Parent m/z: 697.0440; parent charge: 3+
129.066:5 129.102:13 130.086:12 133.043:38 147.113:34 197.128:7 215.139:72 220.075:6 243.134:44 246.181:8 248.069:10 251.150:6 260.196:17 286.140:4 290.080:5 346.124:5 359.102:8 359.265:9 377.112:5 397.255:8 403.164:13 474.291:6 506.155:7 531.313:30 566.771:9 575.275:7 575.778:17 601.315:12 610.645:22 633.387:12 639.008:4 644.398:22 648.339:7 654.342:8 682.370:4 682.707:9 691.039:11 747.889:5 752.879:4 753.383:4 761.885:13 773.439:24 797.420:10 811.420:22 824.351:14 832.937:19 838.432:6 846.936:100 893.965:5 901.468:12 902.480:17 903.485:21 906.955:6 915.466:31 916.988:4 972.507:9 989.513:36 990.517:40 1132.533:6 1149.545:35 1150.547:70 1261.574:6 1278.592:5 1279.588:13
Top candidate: no reliable match
Measured neutral mass: 2088.110 Da

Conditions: The proteins had been digested by trypsin. Fragmentation was carried out by HCD, with Orbitrap Exploris 480 as the instrument.